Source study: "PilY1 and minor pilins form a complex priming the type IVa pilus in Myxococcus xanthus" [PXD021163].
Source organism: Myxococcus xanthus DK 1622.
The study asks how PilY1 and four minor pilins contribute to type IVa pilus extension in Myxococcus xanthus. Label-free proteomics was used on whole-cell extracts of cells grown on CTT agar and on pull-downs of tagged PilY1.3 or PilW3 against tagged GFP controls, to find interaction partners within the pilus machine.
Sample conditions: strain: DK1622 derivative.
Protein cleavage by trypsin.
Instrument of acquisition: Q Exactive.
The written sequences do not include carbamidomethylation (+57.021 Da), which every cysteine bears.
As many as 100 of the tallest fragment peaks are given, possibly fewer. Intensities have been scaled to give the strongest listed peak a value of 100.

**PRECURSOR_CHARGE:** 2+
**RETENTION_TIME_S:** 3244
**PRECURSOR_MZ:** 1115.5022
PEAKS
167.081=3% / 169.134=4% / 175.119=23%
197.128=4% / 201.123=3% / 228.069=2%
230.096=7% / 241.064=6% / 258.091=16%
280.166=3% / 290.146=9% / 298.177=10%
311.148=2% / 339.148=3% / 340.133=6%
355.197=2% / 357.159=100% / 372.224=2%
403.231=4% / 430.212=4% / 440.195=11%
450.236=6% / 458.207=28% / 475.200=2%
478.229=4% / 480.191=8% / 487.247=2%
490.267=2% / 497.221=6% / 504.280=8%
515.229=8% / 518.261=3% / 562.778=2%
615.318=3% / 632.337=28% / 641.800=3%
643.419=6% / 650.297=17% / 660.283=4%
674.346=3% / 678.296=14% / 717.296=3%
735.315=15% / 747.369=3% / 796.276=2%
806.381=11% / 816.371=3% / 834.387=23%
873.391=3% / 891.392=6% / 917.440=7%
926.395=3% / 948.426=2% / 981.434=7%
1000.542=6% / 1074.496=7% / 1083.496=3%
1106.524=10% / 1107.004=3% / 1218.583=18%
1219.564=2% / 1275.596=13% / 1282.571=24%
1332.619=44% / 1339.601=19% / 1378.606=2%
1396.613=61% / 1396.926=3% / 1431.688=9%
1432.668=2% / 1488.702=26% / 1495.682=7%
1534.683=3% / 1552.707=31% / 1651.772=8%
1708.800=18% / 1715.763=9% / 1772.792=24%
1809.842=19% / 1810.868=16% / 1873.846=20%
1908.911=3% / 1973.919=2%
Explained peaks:
y1: 175.119
y2: 290.146
y3: 403.231
y4: 504.280
y5: 632.337
y6: 747.369
y8: 981.434
y11: 1282.571
y11^2+: 641.800
y12: 1339.601
y14: 1495.682
y15: 1552.707
y16: 1715.763
y17: 1772.792
y18: 1873.846
b2: 258.091
b3: 357.159
b4: 458.207
b5: 515.229
b6: 678.296
b7: 735.315
b8: 834.387
b9: 891.392
b10: 948.426
b14: 1396.613
y4-NH3: 487.247
y5-NH3: 615.318
y8-CH4SO: 917.440
y11-CH4SO: 1218.583
y12-CH4SO: 1275.596
y13-CH4SO: 1332.619
y14-CH4SO: 1431.688
y15-CH4SO: 1488.702
y15-H2O: 1534.683
y16-CH4SO: 1651.772
y17-CH4SO: 1708.800
y18-CH4SO: 1809.842
y19-CH4SO: 1908.911
b3-H2O: 339.148
b4-H2O: 440.195
b5-H2O: 497.221
b6-H2O: 660.283
b7-H2O: 717.296
b8-H2O: 816.371
b9-H2O: 873.391
b14-H2O: 1378.606
a2: 230.096
a4: 430.212
a6: 650.297
parent-CH4SO^2+: 1083.496
parent-NH3^2+: 1107.004
internal PV-CO: 169.134
internal PV: 197.128
internal VT: 201.123
internal PVT-H2O: 280.166
internal PVT: 298.177
internal PVTG: 355.197
internal PVTGY: 518.261
Candidate: CPVTGYGVGGPGFM[Oxidation]SDQTLDR [99%]
Modified residues: oxidation on M14; Chemical formula: C94H144N26O33S2; Cleavages seen: 17 of 20; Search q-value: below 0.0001; Source protein: TonB-dependent receptor (MXAN_1450, Q1DCB6); Species: Myxococcus xanthus; Precursor neutral mass: 2228.990 Da